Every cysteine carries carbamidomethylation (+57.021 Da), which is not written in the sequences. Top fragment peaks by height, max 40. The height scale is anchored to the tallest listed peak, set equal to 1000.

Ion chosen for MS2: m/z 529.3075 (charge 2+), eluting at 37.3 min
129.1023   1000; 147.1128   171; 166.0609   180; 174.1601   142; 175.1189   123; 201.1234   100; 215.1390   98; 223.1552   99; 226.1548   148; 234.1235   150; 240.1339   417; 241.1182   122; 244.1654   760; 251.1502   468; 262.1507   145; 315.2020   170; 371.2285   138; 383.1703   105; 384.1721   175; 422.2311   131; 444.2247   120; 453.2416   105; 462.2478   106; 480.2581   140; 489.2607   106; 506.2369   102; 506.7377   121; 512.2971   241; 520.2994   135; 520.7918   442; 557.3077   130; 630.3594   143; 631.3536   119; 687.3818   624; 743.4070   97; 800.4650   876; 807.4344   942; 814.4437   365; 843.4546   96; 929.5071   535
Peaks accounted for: 147.1128: y1; 244.1654: y2; 315.2020: y3; 630.3594: y6; 687.3818: y7; 800.4650: y8; 929.5071: y9; 371.2285: b3; 743.4070: b7; 814.4437: b8; 129.1023: y1-H2O; 226.1548: y2-H2O; 240.1339: b2-H2O; 241.1182: b2-NH3; 520.2994: precursor-H2O++; 520.7918: precursor-NH3++
Top hit: KEIGPFAAPK
ID confidence: 99%
Mods: none; Formula: C50H80N12O13; Calculated monoisotopic mass: 1056.5968 Da; Explained intensity: 59%; Cleavages seen: 7 of 9; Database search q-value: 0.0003; Measured neutral mass: 1056.600 Da; Order not fixed by the main ion series: P5-A7

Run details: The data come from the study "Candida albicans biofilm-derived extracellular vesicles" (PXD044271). Species: Candida albicans. Biofilm EVs (20 µg protein) lysed in SDS with sonication, TCA precipitated, SP3 bead cleanup, DTT/IAA, Trypsin/Lys-C digestion; nanoLC (PepMap C18) coupled to Q Exactive, data-dependent MS/MS, Mascot search against Swiss-Prot Fungi. Experimental condition: strain: SC5314; material: biofilm-derived extracellular vesicles; medium: RPMI 1640 with HEPES; time: 48 h biofilm growth. Digested with trypsin. The experiment used Q Exactive HF as its mass spectrometer.